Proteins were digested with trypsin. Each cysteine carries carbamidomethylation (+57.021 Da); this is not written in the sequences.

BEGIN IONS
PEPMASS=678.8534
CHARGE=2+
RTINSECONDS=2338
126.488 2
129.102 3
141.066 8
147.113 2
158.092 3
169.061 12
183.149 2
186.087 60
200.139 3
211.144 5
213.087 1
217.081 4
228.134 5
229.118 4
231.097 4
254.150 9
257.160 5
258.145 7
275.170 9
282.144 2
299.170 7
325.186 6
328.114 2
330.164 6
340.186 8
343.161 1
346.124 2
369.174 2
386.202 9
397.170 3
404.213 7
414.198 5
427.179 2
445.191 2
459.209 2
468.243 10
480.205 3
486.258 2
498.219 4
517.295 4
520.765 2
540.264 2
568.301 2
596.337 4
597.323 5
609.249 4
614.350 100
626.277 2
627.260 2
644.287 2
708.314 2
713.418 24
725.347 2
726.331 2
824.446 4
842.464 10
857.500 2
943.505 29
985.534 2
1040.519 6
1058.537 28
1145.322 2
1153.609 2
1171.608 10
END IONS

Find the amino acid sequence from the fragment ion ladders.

The neutral mass of the precursor (m/z 678.8534, 2+) is 1355.692 Da.

Stepping through the y ions from the C-terminus, beginning from water plus a proton (19.018):
y1 147.113: +128.095 = K
y2 275.170: +128.057 = Q
y3 404.213: +129.043 = E
y4 517.295: +113.082 = L/I
y5 614.350: +97.055 = P
y6 713.418: +99.068 = V
y7 842.464: +129.046 = E
y8 943.505: +101.041 = T
y9 1058.537: +115.032 = D
y10 1171.608: +113.071 = L/I
Interval from the last y ion to the full peptide (MH+): 185.09 = a gap that could be A + N, or G + Q

b-ion series, N-terminus onward, starting at 1.007 (a proton):
b2 186.087: +185.080 = a gap that could be A + N, or G + Q
b3 299.170: +113.083 = L/I
b4 414.198: +115.028 = D
b6 644.287: +230.089 = a gap that could be E + T, or M + V

What the steps support is <185.080>LDTEVPLEQK; they leave the rest open. Read L as L or I.

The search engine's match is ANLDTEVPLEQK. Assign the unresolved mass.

AN accounts for the 185.080 gap (calc. 185.080).
Whole peptide: calculated 1355.693 Da, measured 1355.692.

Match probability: 0.99
Marked peaks: 129.102 y1-18 | 147.113 y1 | 158.092 a2 | 169.061 b2-17 | 183.149 internal PL-28 | 186.087 b2 | 200.139 internal NL-28 | 211.144 internal PL | 213.087 internal TE-18 | 217.081 internal DT | 228.134 internal NL | 229.118 internal LD | 231.097 internal TE | 257.160 y2-18 | 258.145 y2-17 | 275.170 y2 | 282.144 b3-17 | 299.170 b3 | 328.114 internal DTE-18 | 330.164 internal LDT | 340.186 internal PLE | 343.161 internal NLD | 346.124 internal DTE | 386.202 y3-18 | 397.170 b4-17 | 404.213 y3 | 414.198 b4 | 445.191 internal DTEV | 459.209 internal LDTE | 468.243 internal PLEQ | 498.219 b5-17 | 517.295 y4 | 520.765 y9-18^2 | 596.337 y5-18 | 597.323 y5-17 | 614.350 y5 | 626.277 b6-18 | 627.260 b6-17 | 644.287 b6 | 713.418 y6 | 725.347 b7-18 | 726.331 b7-17 | 824.446 y7-18 | 842.464 y7 | 943.505 y8 | 1040.519 y9-18 | 1058.537 y9 | 1153.609 y10-18 | 1171.608 y10